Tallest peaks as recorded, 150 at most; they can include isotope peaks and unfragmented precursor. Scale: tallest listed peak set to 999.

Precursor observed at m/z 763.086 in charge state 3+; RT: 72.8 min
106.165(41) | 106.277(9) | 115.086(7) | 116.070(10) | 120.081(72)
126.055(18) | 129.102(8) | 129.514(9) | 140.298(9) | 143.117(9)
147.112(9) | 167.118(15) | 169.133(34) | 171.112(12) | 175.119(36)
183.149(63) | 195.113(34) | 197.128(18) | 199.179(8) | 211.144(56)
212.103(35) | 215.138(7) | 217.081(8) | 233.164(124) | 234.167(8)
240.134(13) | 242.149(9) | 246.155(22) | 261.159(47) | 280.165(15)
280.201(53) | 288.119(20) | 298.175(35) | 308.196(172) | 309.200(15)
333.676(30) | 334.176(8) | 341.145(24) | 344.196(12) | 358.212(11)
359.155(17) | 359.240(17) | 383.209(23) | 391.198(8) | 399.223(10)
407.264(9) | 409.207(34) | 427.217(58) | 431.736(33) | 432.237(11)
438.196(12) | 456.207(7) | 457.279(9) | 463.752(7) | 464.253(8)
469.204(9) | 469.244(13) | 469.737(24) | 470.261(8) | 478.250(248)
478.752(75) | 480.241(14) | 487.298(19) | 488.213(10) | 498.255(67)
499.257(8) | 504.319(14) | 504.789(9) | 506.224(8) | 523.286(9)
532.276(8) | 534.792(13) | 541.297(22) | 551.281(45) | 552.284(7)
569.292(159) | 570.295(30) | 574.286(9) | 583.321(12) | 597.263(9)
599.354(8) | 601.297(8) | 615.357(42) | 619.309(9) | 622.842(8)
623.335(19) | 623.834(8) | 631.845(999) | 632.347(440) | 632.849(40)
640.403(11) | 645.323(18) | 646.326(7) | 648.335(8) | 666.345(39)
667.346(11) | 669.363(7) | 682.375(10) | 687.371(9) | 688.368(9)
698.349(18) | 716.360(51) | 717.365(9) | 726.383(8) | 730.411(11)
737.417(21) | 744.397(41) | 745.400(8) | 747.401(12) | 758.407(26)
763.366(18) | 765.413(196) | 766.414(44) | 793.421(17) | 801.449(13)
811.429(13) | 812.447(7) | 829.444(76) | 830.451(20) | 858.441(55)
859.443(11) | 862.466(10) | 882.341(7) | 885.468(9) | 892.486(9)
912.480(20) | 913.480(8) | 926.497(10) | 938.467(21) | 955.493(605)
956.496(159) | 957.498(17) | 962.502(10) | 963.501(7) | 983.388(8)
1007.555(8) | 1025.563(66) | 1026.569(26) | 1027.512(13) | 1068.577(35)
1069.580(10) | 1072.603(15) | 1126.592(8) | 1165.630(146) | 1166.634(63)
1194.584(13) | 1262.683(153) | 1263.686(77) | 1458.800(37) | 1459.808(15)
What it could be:
- FIPLSEAAPVPPIPNEQQLAR	very strong, 99%
Calculated monoisotopic mass: 2286.2372 Da; Explained intensity: 81%; Cleavages seen: 17 of 20; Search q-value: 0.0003
Ion assignments:
120.08  Imm-F
167.12  internal PP-CO
169.13  internal PV-CO
175.12  y_1
183.15  internal IP-CO
195.11  internal PP
197.13  internal PV
211.14  internal IP
212.10  internal PN
217.08  internal SE
233.16  a_2
234.17  a_2 13C
240.13  internal AAP
242.15  internal QL
246.16  y_2
261.16  b_2
280.17  internal PLS-H2O
288.12  internal SEA
298.18  internal PLS
308.20  internal PPI
309.20  internal PPI 13C
341.15  internal PNE
358.21  b_3
359.16  internal SEAA
359.24  y_3
407.26  internal VPPI
427.22  internal PLSE
469.20  internal PNEQ
469.24  y_8-H2O++
469.74  y_8-NH3++
478.25  y_8++
478.75  y_8++ 13C
487.30  y_4
498.26  internal PLSEA
499.26  internal PLSEA 13C
504.32  internal PVPPI
534.79  y_9++
551.28  internal PIPNE
552.28  internal PIPNE 13C
569.29  internal PLSEAA
570.30  internal PLSEAA 13C
583.32  y_10++
597.26  internal PNEQQ
615.36  y_5
622.84  y_11-H2O++
623.34  y_11-NH3++
623.83  y_11-NH3++ 13C
631.85  y_11++
632.35  y_11++ 13C
632.85  y_11++ 13C2
648.34  internal PPIPNE
669.36  b_6-H2O
687.37  b_6
726.38  y_6-H2O
730.41  a_7
744.40  y_6
745.40  y_6 13C
758.41  b_7
801.45  a_8
811.43  b_8-H2O
829.44  b_8
830.45  b_8 13C
858.44  y_7
859.44  y_7 13C
926.50  b_9
938.47  y_8-NH3
955.49  y_8
956.50  y_8 13C
957.50  y_8 13C2
1007.56  b_10-H2O
1025.56  b_10
1026.57  b_10 13C
1068.58  y_9
1069.58  y_9 13C
1165.63  y_10
1166.63  y_10 13C
1262.68  y_11
1263.69  y_11 13C
1458.80  y_13
1459.81  y_13 13C

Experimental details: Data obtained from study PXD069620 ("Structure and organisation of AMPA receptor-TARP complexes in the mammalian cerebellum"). Sample species: Sus scrofa domesticus. Enzyme: trypsin. For these measurements the instrument was Q Exactive Plus and fragmentation was done by HCD.